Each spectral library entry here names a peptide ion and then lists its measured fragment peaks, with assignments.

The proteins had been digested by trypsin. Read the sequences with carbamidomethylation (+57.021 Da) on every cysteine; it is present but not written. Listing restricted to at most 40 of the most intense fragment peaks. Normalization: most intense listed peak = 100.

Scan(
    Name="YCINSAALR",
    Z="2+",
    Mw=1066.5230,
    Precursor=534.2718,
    peak_list=[(86.105,16),(91.062,6),(133.052,7),(136.083,81),(158.100,5),(175.127,26),(181.105,63),(201.114,4),(202.089,10),(207.122,17),(228.142,7),(230.122,8),(246.135,30),(255.118,5),(256.100,5),(271.183,12),(273.125,21),(288.208,4,"y2"),(296.115,7),(297.163,6),(307.083,12),(315.171,5),(324.108,26),(327.136,4),(342.219,9,"y3-NH3"),(344.162,14),(359.244,8,"y3"),(430.281,14,"y4"),(517.311,27,"y5"),(613.341,6,"y6-H2O"),(614.301,5),(614.327,18,"y6-NH3"),(631.350,71,"y6"),(631.376,20),(642.320,5),(727.406,5,"y7-NH3"),(744.435,100,"y7"),(904.438,11),(904.459,14,"y8"),(904.488,9)]
)
Reliability: 99%